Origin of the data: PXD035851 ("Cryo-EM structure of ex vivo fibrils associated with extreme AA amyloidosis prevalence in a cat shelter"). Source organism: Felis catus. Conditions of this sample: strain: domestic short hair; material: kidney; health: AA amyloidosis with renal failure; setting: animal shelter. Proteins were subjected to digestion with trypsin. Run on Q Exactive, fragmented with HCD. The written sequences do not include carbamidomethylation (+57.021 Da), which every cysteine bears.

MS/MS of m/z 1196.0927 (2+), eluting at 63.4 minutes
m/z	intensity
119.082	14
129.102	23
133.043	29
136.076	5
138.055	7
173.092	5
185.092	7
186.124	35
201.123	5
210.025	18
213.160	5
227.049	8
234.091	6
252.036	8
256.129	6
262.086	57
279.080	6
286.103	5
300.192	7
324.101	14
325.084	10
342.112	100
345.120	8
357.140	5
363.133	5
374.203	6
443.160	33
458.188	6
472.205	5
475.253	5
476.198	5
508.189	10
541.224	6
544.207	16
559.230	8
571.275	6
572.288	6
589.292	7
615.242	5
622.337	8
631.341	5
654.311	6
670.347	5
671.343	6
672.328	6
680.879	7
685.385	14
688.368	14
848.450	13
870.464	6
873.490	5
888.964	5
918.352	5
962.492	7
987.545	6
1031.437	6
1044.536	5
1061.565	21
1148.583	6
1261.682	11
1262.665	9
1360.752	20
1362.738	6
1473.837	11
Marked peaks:
342.11 → y2
443.16 → y3
544.21 → y4
615.24 → y5
918.35 → y8
1031.44 → y9
374.20 → b4
685.39 → b7
848.45 → b8
962.49 → b9
1061.57 → b10
1148.58 → b11
1261.68 → b12
631.34 → b12++
1360.75 → b13
680.88 → b13++
1473.84 → b14
888.96 → b17++
324.10 → y2-H2O
1044.54 → b10-NH3
622.34 → b12-H2O++
173.09 → int TA
186.12 → int GK
201.12 → int SL
213.16 → int LV
234.09 → int TC-CO
262.09 → int TC
300.19 → int VSL
345.12 → int TTC-H2O
363.13 → int TTC
475.25 → int PTLY
688.37 → int PTLYNV
133.04 → imm C(cam)
136.08 → imm Y
Candidates:
1. STGKPTLYNVSLVLSDTATTCY (99%)
PTMs: only the fixed ones | Calculated mass: 2390.1675 Da | Matched intensity: 69% | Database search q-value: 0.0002 | Source protein: Ig-like domain-containing protein (A0ABI7X151) | Residues: 94-115 | Species: Felis catus | Precursor neutral mass: 2390.171 Da